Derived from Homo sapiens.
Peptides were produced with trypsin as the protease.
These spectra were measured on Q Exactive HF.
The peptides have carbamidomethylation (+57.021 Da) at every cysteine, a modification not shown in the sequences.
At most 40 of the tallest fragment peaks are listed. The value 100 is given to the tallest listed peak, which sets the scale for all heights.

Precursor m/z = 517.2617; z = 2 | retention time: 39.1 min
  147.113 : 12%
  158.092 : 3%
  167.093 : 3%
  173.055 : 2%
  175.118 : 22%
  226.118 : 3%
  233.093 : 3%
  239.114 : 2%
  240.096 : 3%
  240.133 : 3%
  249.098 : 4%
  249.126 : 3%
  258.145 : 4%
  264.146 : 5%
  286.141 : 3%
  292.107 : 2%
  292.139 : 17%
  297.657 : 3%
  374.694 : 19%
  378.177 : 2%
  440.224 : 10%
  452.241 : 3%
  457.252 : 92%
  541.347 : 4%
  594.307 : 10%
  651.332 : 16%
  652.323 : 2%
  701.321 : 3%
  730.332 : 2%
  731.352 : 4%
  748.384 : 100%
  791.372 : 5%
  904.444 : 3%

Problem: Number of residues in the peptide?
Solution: A total of 10 residues.

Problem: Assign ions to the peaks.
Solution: 175.118 y1; 457.252 y4; 594.307 y5; 297.657 y5++; 651.332 y6; 748.384 y7; 374.694 y7++; 173.055 b2; 286.141 b3; 731.352 b8; 158.092 y1-NH3; 440.224 y4-NH3; 258.145 a3; 292.139 internal PGH

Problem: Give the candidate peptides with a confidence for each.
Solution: DGLPGHPGQR, 99%

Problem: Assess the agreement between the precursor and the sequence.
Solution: The error is -1.2 ppm, given a calculated m/z of 517.2623.

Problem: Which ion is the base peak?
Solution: The annotation at m/z 748.384 is y7, which stands for the last 7 residues (PGHPGQR), charge 1+.

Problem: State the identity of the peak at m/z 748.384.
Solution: For m/z 748.384, the assignment is y7: the last 7 residues (PGHPGQR), charge 1+.

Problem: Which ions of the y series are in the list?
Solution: y1, y4, y5, y6 and y7.